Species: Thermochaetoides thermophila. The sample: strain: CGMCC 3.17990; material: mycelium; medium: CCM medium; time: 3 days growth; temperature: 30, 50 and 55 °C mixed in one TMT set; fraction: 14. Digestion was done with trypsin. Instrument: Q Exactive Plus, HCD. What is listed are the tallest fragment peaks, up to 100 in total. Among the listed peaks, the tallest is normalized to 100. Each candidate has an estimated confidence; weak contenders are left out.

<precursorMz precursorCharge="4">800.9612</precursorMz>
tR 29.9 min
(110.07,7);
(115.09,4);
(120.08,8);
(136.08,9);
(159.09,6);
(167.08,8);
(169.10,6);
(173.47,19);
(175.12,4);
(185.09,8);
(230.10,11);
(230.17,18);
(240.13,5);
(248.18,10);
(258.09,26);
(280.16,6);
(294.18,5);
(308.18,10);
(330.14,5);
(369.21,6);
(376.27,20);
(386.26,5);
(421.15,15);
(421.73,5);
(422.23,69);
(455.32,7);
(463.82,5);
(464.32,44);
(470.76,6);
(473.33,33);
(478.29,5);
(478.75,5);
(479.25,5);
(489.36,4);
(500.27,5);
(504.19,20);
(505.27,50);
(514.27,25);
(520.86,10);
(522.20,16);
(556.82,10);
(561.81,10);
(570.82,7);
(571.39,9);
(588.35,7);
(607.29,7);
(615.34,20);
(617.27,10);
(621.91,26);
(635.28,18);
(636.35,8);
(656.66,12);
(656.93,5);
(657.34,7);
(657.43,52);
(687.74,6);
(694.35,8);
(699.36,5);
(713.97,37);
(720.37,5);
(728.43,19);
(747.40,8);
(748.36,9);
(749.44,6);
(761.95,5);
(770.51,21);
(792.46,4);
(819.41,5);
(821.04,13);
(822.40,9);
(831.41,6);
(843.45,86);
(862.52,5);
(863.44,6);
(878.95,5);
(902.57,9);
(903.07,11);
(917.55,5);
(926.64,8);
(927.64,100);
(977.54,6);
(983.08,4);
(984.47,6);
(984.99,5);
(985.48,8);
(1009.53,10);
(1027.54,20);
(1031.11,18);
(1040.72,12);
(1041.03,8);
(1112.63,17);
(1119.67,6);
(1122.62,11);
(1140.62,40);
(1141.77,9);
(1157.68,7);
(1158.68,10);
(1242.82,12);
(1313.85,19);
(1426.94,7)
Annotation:
mz,ion
110.07,Imm-H
120.08,Imm-F
136.08,Imm-Y
167.08,PS-H2O internal
185.09,PS internal
230.10,PC(+57.02)-CO internal
230.17,tag ion
258.09,PC(+57.02) internal
308.18,b(3) 2+
376.27,y(1)
421.15,PC(+57.02)Y internal
422.23,b(5) 2+
455.32,y(2)-H2O
464.32,y(4) 2+
470.76,b(6) 2+
473.33,y(2)
478.29,b(2)
505.27,b(7)-H2O 2+
514.27,b(7) 2+
520.86,y(5) 2+
522.20,PC(+57.02)YT internal
561.81,b(8)-H2O 2+
570.82,b(8) 2+
571.39,y(6) 2+
615.34,b(3)
621.91,y(7) 2+
635.28,PC(+57.02)YTL internal
657.43,y(8) 2+
687.74,y(14) 3+
699.36,b(10) 2+
713.97,y(9) 2+
728.43,b(4)
770.51,y(10) 2+
821.04,y(11) 2+
822.40,b(12)-H2O 2+
831.41,b(12) 2+
843.45,b(5)
878.95,b(13)-H2O 2+
902.57,y(12) 2+
903.07,y(12) 2+ isotope
927.64,y(4)
1009.53,b(7)-H2O
1027.54,b(7)
1031.11,y(14) 2+
1040.72,y(5)
1112.63,a(8)
1122.62,b(8)-H2O
1140.62,b(8)
1141.77,y(6)
1242.82,y(7)
1313.85,y(8)
1426.94,y(9)
Putative peptide: (+229.16)-FTHLDPSIPC(+57.02)YTLIATTIPK(+229.16)PK(+229.16)
Match probability: 99%
Also possible: none close
PTMs: a TMT 6/10/11-plex tag on the N-terminus, carbamidomethylation on C10, a TMT 6/10/11-plex tag on K20 and a TMT 6/10/11-plex tag on K22; Formula: C141[13C]12H245N30[15N]3O38S; Mass error: -4.1 ppm; Bond coverage: 18 of 21; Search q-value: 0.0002; Protein's organism: Chaetomium thermophilum; Order not shown by the fragments: F1-T2, P9-C10, P19-K20